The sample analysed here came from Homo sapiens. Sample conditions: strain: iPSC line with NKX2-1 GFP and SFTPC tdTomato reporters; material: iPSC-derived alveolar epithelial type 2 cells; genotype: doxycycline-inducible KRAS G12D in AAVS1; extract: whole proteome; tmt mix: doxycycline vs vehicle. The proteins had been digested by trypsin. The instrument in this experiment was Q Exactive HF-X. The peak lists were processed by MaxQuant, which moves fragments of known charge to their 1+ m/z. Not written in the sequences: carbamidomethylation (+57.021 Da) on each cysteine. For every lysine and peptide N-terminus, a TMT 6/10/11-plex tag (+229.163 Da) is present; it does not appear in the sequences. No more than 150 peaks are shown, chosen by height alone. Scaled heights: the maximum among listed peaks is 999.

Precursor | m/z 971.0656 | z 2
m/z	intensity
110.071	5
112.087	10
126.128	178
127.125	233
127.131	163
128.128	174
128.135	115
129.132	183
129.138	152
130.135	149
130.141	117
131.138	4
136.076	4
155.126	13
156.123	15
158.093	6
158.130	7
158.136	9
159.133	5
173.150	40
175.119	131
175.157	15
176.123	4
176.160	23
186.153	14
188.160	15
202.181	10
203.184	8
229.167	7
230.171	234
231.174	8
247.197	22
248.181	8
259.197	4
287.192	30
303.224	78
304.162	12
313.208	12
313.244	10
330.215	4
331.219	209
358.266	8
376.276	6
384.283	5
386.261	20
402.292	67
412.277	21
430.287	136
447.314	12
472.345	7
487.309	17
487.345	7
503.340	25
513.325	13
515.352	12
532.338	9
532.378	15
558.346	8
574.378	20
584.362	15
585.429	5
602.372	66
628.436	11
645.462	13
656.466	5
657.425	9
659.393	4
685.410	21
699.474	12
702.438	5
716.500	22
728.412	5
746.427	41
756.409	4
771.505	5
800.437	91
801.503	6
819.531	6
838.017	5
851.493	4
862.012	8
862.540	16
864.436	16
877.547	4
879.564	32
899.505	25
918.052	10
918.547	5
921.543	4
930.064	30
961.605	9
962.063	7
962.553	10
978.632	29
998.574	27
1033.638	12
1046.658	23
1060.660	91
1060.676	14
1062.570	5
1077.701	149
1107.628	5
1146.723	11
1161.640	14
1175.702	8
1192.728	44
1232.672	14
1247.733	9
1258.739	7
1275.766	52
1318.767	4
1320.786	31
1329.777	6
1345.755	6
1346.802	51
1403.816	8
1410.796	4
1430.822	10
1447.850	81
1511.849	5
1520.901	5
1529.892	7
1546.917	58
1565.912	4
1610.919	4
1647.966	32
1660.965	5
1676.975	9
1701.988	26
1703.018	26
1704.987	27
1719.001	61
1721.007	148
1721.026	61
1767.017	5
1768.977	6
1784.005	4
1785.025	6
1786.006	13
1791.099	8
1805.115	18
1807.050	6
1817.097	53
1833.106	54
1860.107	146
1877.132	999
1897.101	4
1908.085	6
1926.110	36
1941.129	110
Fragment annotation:
175.119: y1
532.378: y2
645.462: y3
716.500: y4
879.564: y5
978.632: y6
1077.701: y7
1192.728: y8
1410.796: y10
1511.849: y11
1610.919: y12
331.219: b1
430.287: b2
602.372: b4
864.436: b6
1062.570: b8
1767.017: b12
158.093: y1-NH3
515.352: y2-NH3
628.436: y3-NH3
699.474: y4-NH3
862.540: y5-NH3
961.605: y6-NH3
1060.676: y7-NH3
1175.702: y8-NH3
1275.766: y9-CH4SO
1346.802: y10-CH4SO
1447.850: y11-CH4SO
1546.917: y12-CH4SO
412.277: b2-H2O
513.325: b3-H2O
584.362: b4-H2O
685.410: b5-CH4SO
800.437: b6-CH4SO
899.505: b7-CH4SO
998.574: b8-CH4SO
1161.640: b9-CH4SO
1232.672: b10-CH4SO
1345.755: b11-CH4SO
1703.018: b12-CH4SO
303.224: a1
402.292: a2
503.340: a3
574.378: a4
962.063: parent-H2O(2+)
962.553: parent-NH3(2+)
1941.129: parent
112.087: immonium R-NH3
136.076: immonium Y
230.171: intact tag
126.128: reporter ion
127.125: reporter ion
127.131: reporter ion
128.128: reporter ion
128.135: reporter ion
129.132: reporter ion
129.138: reporter ion
130.135: reporter ion
130.141: reporter ion
131.138: reporter ion
176.123: y1 iso1
231.174: intact tag iso1
Potential peptides:
1. TVTAM[Oxidation]DVVYALKR (prob. 99%)
Mods: oxidation on M5; Formula: C81[13C]8H151N19[15N]2O24S; Precursor mass error: -0.2 ppm; Explained intensity: 58%; Bond coverage: 12 of 12; Source protein: Histone H4 (H4C1, P62805); Location: 81-93; Protein's organism: Homo sapiens